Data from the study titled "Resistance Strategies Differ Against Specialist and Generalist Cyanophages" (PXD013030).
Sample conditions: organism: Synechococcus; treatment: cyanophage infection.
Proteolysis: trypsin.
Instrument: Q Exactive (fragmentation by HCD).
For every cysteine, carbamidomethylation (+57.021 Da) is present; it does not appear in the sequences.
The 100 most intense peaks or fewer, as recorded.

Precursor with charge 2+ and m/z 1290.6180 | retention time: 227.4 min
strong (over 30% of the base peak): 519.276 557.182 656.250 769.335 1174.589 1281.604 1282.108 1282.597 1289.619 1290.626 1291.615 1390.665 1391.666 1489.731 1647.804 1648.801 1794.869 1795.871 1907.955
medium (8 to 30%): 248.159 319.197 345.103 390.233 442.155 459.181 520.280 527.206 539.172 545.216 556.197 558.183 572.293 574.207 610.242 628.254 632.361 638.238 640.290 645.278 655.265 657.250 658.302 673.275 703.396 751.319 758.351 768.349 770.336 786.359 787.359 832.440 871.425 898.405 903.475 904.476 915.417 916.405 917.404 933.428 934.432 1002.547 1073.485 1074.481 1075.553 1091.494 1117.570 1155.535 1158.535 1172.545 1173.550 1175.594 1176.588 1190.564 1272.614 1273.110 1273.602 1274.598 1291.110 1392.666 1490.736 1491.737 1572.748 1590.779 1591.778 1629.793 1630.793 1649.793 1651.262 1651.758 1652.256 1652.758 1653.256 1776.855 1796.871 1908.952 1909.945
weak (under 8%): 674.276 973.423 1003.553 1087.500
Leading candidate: QTGGDDVLFGTVTN(+0.98)GDVAEAIEAATK
Probability: 99%
Lower-ranked matches: none
Modified residues: deamidation on N14 | Share of listed intensity explained: 77% | Observed mass: 2579.221 Da | Stretches of unproven order: Q1-D5, T13-N14, T25-K26
Interpreted peaks: y14 (1390.665), y17 (1647.804), b7-NH3 (656.250), y17 iso1 (1648.801), b6-NH3 (557.182), y18 (1794.869), b8-NH3 (769.335), y14 iso1 (1391.666), y12 (1174.589), y18 iso1 (1795.871), p-H2O++ iso1 (1282.108), y5 (519.276), y15 (1489.731), p-H2O++ (1281.604), y19 (1907.955), b7-H2O (655.265), y19 iso1 (1908.952), b8 (786.359), b8-H2O (768.349), y7 (703.396), b9-NH3 (916.405), y4 (390.233), b7 (673.275), y12 iso1 (1175.594), y16 (1590.779), y15 iso1 (1490.736), b12-H2O (1172.545), y17 iso2 (1649.793), b9 (933.428), y9 (903.475), y18 iso2 (1796.871), b6-H2O (556.197), b7-NH3 iso1 (657.250), y3 (319.197), y6 (632.361), b13-H2O (1273.602), b8-NH3 iso1 (770.336), y14 iso2 (1392.666), y10 (1002.547), b9-H2O (915.417), y8 (832.440), y16 iso1 (1591.778), y2 (248.159), b12-H2O iso1 (1173.550), b8 iso1 (787.359), b11-H2O (1073.485), b5-NH3 (442.155), b6 (574.207), b6-NH3 iso1 (558.183), y19 iso2 (1909.945), y17-H2O (1629.793), b12 (1190.564), b11 (1091.494), y12 iso2 (1176.588), b9-NH3 iso1 (917.404), b11-H2O iso1 (1074.481), int GGDD (345.103), b9 iso1 (934.432), y9 iso1 (904.476), y11 (1117.570), y18-H2O (1776.855), y17-H2O iso1 (1630.793), a7 (645.278), b5 (459.181), y5 iso1 (520.280), b13-H2O iso1 (1274.598), y15 iso2 (1491.737), b7 iso1 (674.276), y10 iso1 (1003.553), b10-NH3 (973.423)